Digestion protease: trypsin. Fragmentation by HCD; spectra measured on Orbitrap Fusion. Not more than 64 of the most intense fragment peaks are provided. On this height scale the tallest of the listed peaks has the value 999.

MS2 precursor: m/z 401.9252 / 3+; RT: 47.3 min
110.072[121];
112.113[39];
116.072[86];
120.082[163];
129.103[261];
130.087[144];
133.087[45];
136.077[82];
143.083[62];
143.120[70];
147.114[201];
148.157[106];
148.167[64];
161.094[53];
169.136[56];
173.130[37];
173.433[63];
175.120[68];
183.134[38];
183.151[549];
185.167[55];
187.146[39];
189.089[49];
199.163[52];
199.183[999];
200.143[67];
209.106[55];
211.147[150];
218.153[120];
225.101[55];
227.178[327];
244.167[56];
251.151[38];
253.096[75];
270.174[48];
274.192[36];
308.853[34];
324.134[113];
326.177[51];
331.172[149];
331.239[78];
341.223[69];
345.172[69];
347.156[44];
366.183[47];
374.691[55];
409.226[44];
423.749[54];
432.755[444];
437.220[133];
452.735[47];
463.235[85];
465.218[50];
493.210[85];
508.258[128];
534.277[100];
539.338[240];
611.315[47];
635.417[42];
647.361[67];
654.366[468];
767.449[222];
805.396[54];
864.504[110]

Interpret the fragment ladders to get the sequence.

Precursor m/z = 401.9252, charge = 3+, neutral mass = 1202.754 Da.

In the y series, reading runs from the C-terminus and begins at water plus a proton (19.018):
y1 147.114: +128.096 = K
y2 218.153: +71.039 = A
y3 331.239: +113.086 = L/I
y5 539.338: +208.099 = possibly A + H (order not shown)
y6 654.366: +115.028 = D
y7 767.449: +113.083 = L/I
y8 864.504: +97.055 = P
Final y -> MH+: 339.26 = unidentified residues

Reading, N- to C-terminus: {339.26}PLD{208.099}LAK (unresolved stretches are given as masses). Leu and Ile weigh the same, so both are written L.

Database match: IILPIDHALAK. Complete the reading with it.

IIL weighs 339.252, for the gap of 339.26.
HA weighs 208.096, for the gap of 208.099.
Its calculated mass is 1202.739 Da, and the precursor gives 1202.754.

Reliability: firm, 99%
Matched peaks:
110.072: immonium H
129.103: y1-18
130.087: y1-17
147.114: y1
183.151: internal-LP-28
199.183: a2
200.143: y2-18
209.106: internal-HA
211.147: internal-LP
218.153: y2
225.101: internal-DH-28
227.178: b2
253.096: internal-DH
270.174: y5(2+)
324.134: internal-DHA
326.177: internal-PID
331.239: y3
366.183: internal-IDH
423.749: y8-18(2+)
432.755: y8(2+)
437.220: internal-IDHA
463.235: internal-PIDH
534.277: internal-PIDHA
539.338: y5
647.361: internal-PIDHAL
654.366: y6
767.449: y7
864.504: y8